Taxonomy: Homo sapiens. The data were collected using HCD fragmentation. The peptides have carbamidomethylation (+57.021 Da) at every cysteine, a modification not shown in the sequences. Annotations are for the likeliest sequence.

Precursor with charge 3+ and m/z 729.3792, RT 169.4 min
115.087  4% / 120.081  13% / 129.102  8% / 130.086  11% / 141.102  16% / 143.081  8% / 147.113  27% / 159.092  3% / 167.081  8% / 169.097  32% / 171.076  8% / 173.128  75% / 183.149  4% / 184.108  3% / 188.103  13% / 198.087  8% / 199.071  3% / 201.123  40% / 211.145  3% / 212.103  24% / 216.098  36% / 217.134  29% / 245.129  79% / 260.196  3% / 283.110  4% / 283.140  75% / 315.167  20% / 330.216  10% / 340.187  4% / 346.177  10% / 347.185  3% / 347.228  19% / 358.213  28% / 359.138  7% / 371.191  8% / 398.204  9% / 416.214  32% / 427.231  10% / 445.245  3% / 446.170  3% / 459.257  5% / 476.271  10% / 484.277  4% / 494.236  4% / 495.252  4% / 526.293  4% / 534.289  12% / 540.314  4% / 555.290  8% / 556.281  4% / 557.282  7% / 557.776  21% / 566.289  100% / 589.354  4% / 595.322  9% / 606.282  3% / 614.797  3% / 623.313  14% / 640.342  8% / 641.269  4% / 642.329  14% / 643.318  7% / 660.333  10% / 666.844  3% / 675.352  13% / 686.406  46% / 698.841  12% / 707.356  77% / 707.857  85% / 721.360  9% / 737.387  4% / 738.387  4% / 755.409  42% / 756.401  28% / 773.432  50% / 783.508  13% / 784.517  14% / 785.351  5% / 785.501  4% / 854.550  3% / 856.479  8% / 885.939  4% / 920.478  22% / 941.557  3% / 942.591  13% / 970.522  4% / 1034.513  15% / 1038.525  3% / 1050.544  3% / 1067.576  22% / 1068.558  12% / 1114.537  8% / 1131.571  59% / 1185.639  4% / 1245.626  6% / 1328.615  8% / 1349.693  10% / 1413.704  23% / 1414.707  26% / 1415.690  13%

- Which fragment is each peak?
  y1: 147.113
y2: 260.196
y3: 347.228
y4: 476.271
y5: 589.354
y6: 686.406
y8: 920.478
y9: 1034.513
y10: 1131.571
y10^2: 566.289
y11: 1245.626
y11^2: 623.313
y13^2: 707.356
b2: 201.123
b3: 315.167
b4: 416.214
b6: 660.333
y1-H2O: 129.102
y1-NH3: 130.086
y8-CH4SO: 856.479
y9-CH4SO: 970.522
y10-CH4SO: 1067.576
y10-NH3: 1114.537
y10-CH4SO^2: 534.289
y10-H2O^2: 557.282
y10-NH3^2: 557.776
y11-NH3^2: 614.797
y13-CH4SO^2: 675.352
y13-NH3^2: 698.841
b4-H2O: 398.204
b5-H2O: 495.252
b6-H2O: 642.329
b7-H2O: 755.409
b7-NH3: 756.401
b10-NH3: 1038.525
b13-CH4SO: 1349.693
a2: 173.128
internal PA-CO: 141.102
internal PA: 169.097
internal IP-CO: 183.149
internal NP-CO: 184.108
internal NT-CO: 188.103
internal NT-H2O: 198.087
internal IP: 211.145
internal NP: 212.103
internal NT: 216.098
internal PF-CO: 217.134
internal PF: 245.129
internal PAN: 283.140
internal PLE: 340.187
internal TPF: 346.177
internal PFI: 358.213
internal PNM(+15.99): 359.138
internal PNM(+15.99)S: 446.170
internal TPFI: 459.257
internal PANPN: 494.236
internal PFIPAN: 640.342
internal PANPNM(+15.99): 641.269
imm F: 120.081
y13^2 M+1: 707.857

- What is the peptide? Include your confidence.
  1. SLNTPFIPANPNM(+15.99)SPLESIK (0.99)